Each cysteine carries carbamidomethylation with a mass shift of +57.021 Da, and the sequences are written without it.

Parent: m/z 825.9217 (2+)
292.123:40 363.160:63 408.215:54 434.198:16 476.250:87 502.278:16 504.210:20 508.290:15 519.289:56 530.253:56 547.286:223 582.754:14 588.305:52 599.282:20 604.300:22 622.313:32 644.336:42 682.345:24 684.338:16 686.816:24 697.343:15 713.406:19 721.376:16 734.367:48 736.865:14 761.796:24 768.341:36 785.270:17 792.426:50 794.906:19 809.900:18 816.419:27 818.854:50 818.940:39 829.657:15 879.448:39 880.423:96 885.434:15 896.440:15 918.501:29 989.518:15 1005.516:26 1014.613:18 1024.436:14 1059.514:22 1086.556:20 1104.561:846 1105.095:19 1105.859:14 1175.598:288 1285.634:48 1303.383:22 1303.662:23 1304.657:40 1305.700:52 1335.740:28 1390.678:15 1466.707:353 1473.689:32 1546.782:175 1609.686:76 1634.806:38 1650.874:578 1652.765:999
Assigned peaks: y3 = 408.215, b4 = 476.250, a5 = 519.289, b5-NH3 = 530.253, b5 = 547.286, y11^2 = 588.305, y5-H2O = 604.300, y5 = 622.313, b6 = 644.336, y6 = 721.376, y7 = 792.426, y8 = 879.448, y9-H2O = 989.518, y10-H2O = 1086.556, y10 = 1104.561, y11 = 1175.598, y12-H2O = 1285.634, y12 = 1303.662, b13 = 1390.678, y13 = 1466.707
Proposed peptide: AIYQAPQSAVDVFNK
Confidence: 0.99
Mods: none
Calculated monoisotopic mass: 1649.8413 Da
Precursor error: -7.6 ppm
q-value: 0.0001
Specificity: one end was not made by the enzyme

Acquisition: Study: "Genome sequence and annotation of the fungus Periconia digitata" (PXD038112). Sample source (organism): Periconia digitata. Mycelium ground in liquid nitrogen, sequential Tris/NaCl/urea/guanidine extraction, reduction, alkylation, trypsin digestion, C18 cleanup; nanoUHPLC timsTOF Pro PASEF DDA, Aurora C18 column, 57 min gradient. The sample: strain: Y3 (CNCM I-4278); material: mycelium. Digestion was done with trypsin. Recorded on timsTOF Pro.